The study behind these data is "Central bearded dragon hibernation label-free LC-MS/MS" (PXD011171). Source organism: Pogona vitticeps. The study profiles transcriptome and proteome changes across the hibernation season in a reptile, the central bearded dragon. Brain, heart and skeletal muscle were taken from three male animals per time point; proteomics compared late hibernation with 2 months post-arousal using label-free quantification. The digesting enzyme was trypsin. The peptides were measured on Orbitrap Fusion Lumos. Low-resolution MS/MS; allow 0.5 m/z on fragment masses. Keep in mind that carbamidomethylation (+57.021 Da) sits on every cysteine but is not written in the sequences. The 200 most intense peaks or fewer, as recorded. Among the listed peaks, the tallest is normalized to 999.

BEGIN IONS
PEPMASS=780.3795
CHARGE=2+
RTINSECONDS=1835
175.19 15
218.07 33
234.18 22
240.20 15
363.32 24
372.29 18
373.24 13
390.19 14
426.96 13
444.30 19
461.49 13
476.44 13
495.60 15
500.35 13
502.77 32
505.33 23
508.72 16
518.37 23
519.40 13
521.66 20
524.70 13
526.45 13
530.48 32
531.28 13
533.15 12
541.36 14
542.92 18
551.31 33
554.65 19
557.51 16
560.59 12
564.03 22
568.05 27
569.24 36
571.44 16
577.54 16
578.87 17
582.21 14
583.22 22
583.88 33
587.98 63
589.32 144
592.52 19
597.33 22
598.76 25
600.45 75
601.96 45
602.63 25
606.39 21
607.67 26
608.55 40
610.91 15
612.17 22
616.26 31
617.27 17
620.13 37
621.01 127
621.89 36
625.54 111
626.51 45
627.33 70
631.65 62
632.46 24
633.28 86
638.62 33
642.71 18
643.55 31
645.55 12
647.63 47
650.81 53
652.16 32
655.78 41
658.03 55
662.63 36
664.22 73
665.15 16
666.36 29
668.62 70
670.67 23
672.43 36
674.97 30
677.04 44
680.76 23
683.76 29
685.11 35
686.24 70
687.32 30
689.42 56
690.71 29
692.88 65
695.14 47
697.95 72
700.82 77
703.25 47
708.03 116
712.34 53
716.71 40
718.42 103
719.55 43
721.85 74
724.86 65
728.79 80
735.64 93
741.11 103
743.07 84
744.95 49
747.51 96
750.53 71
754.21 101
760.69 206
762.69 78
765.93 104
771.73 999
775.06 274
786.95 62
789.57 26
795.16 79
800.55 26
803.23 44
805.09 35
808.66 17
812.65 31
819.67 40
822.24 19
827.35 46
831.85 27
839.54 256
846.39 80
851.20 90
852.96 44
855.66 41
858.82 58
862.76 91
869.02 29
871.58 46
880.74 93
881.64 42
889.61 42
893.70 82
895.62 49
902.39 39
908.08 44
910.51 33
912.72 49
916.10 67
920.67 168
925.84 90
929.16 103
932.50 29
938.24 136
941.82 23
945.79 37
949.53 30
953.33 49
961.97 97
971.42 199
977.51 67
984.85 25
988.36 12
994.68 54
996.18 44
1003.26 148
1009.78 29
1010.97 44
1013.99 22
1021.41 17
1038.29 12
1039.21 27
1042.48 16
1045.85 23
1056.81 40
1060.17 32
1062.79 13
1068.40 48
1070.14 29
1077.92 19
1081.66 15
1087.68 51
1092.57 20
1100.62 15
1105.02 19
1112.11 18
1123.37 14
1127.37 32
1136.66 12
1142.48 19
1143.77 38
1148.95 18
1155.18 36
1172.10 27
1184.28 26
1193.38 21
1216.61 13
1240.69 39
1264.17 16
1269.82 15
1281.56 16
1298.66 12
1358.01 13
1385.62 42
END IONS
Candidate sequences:
1) QSQGREGLDQAQSR: 0.98
Molecular formula: C60H102N24O25; Calculated mass: 1558.7448 Da; Precursor error: -0.2 ppm; Intensity explained: 15%; Cleavages seen: 3 of 13; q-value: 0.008; Organism: Pogona vitticeps; Observed mass: 1558.744 Da; Order not shown by the fragments: Q1-R5, E6-D9, Q10-S13
Interpreted peaks:
ion	m/z
y5	589.32
precursor-18^2	771.73
b9	971.42
y9	1003.26
b13	1385.62